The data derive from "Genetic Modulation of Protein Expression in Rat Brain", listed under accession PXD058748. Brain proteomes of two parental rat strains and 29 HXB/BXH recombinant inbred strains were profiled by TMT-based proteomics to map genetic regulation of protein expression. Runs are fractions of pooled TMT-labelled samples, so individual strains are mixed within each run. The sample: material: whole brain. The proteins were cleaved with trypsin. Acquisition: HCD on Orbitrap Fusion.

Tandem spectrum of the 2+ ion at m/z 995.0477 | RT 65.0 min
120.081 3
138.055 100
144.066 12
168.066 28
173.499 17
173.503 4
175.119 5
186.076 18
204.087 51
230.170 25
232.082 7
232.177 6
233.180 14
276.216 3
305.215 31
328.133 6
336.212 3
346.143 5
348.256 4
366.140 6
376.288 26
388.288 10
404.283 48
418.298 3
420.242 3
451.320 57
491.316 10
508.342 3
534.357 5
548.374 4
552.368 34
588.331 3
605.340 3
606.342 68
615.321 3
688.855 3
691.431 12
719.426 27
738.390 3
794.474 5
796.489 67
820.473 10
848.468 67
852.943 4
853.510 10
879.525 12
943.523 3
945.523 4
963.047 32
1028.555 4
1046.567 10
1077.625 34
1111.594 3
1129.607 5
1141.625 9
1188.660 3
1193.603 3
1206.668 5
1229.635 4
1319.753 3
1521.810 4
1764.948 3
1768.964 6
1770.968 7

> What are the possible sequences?
1. [+304.2071]-VSDIEPTM[+15.9949]PFTK[+304.2071]	99%

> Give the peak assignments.
120.081 = imm. F | 305.215 = intact tag | 328.133 = internal PTM[+15.9949]-H2O | 346.143 = internal PTM[+15.9949] | 376.288 = a1 | 404.283 = b1 | 451.320 = y1 | 491.316 = b2 | 534.357 = y2-H2O | 552.368 = y2 | 588.331 = b3-H2O | 606.342 = b3 | 691.431 = a4 | 719.426 = b4 | 796.489 = y4 | 820.473 = a5 | 848.468 = b5 | 879.525 = y5-CH4SO | 943.523 = y5 | 945.523 = b6 | 963.047 = p-CH4SO++ | 1028.555 = b7-H2O | 1046.567 = b7 | 1077.625 = y7-CH4SO | 1129.607 = b8-CH4SO | 1141.625 = y7 | 1193.603 = b8 | 1206.668 = y8-CH4SO | 1319.753 = y9-CH4SO | 1521.810 = y11-CH4SO

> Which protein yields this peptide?
Presequence protease, mitochondrial (Pitrm1, A0A0G2K6D5), residues 561 to 572.

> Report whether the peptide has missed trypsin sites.
No missed cleavages.